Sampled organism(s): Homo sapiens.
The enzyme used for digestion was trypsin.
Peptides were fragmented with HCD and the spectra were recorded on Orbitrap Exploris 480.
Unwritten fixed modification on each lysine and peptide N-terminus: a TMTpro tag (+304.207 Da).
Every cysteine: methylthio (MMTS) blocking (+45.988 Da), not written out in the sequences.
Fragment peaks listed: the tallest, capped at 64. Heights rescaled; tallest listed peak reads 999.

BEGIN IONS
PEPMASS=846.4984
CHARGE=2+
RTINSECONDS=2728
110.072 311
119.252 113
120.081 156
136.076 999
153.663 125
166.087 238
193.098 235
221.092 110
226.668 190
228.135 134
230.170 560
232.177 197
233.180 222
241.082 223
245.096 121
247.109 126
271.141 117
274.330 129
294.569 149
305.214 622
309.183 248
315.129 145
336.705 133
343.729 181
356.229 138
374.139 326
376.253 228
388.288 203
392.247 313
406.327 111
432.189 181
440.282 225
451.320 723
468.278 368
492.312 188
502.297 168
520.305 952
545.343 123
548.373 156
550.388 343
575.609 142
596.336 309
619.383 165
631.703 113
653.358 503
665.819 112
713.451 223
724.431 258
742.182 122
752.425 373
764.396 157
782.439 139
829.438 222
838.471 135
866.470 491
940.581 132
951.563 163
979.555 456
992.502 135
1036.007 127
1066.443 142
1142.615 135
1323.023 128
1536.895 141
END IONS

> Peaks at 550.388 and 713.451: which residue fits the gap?
Peak-to-peak difference 163.063; matches tyrosine (Y), residue mass 163.063.

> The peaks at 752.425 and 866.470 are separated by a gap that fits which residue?
Delta = 114.045; match: asparagine (N) (residue mass 114.043).

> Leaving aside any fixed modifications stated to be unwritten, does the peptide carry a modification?
No, none to report.

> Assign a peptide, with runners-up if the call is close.
YQGVNLYVK
Confidence: 99%

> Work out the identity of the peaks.
451.320 -> y(1) | 550.388 -> y(2) | 713.451 -> y(3) | 940.581 -> y(5) | 468.278 -> b(1) | 596.336 -> b(2) | 653.358 -> b(3) | 752.425 -> b(4) | 866.470 -> b(5) | 979.555 -> b(6) | 1142.615 -> b(7) | 440.282 -> a(1) | 724.431 -> a(4) | 838.471 -> a(5) | 951.563 -> a(6) | 271.141 -> GVN internal | 136.076 -> imm Y | 305.214 -> intact tag

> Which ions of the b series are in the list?
b1, b2, b3, b4, b5, b6 and b7.

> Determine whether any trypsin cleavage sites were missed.
None present.

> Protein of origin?
Polyadenylate-binding protein 1 (PABPC1, P11940), residues 291 to 299 (other genes whose proteins hold it: 1).